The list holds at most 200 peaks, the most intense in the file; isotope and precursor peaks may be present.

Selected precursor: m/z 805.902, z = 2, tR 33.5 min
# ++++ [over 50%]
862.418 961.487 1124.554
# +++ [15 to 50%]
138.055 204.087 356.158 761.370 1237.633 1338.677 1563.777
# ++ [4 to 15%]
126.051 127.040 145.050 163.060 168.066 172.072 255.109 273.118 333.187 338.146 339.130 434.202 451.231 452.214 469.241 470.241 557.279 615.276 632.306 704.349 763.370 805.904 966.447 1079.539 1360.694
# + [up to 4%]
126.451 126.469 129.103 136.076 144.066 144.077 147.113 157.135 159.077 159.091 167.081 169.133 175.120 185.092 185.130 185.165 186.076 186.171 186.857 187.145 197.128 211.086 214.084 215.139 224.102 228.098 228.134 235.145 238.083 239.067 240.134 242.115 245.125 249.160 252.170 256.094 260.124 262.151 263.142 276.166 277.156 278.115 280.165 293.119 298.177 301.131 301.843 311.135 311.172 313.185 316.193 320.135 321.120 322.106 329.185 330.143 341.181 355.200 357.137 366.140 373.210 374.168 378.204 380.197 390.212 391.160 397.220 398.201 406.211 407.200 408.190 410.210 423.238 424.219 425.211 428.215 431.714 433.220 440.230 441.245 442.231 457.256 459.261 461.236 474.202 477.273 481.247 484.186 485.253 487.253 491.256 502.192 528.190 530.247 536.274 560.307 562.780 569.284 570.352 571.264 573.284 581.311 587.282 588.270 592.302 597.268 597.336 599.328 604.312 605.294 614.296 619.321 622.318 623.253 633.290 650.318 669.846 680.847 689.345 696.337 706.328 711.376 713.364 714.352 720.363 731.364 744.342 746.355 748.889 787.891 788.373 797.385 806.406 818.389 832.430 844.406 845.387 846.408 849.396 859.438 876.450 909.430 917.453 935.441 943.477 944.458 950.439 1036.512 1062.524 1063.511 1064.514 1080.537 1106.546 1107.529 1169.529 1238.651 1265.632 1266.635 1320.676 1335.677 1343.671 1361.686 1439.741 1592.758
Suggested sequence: NGTTLYVTGFSHGTR
Conf.: 0.99
Mods: none
Calculated monoisotopic mass: 1609.7849 Da
Bonds covered: 13 of 14
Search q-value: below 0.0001
Protein match: RRM domain-containing protein (SMACR_06168, A0A8S8ZZ02)
Protein positions: 4-18
Organism: Sordaria macrospora
Stretches of unproven order: S11-H12
Ion assignments: 136.076 Imm-Y, 144.077 a2, 159.077 internal-GT, 172.072 b2, 175.120 y1, 187.145 internal-TL-CO, 197.128 internal-TL-H2O, 215.139 internal-TL, 235.145 internal-YV-CO, 242.115 internal-GTT-H2O, 245.125 a3, 249.160 internal-LY-CO, 255.109 b3-H2O, 256.094 b3-NH3, 260.124 internal-GTT, 263.142 internal-YV, 273.118 b3, 276.166 y2, 277.156 internal-LY, 333.187 y3, 356.158 b4-H2O, 357.137 b4-NH3, 373.210 internal-GTTL, 374.168 b4, 378.204 internal-TLY, 431.714 y8^2, 469.241 b5-H2O, 470.241 b5-H2O 13C, 477.273 internal-TLYV, 481.247 y9^2, 487.253 b5, 557.279 y5, 562.780 y10^2, 619.321 y11^2, 622.318 a6, 632.306 b6-H2O, 633.290 b6-NH3, 650.318 b6, 669.846 y12^2, 704.349 y6, 720.363 y13^2, 731.364 b7-H2O, 744.342 y7-NH3, 748.889 y14^2, 761.370 y7, 797.385 precursor-NH3^2, 805.904 precursor^2, 806.406 precursor^2 13C, 832.430 b8-H2O, 844.406 y8-H2O, 845.387 y8-NH3, 862.418 y8, 943.477 y9-H2O, 944.458 y9-NH3, 961.487 y9, 1036.512 b10-H2O, 1106.546 y10-H2O, 1107.529 y10-NH3, 1124.554 y10, 1237.633 y11, 1320.676 y12-H2O, 1338.677 y12, 1439.741 y13

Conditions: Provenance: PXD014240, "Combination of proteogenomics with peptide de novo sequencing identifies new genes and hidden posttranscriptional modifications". Species: Sordaria macrospora. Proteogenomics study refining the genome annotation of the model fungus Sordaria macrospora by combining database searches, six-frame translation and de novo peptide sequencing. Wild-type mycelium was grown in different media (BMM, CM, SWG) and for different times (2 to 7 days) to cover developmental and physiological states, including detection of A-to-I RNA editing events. Experimental condition: strain: R19027 (wild type); genotype: wild type; genome: PRJNA391581; material: mycelium; time: 7 days; medium: BMM liquid medium; method: trypsin digestion, pH 8. The digestion used trypsin.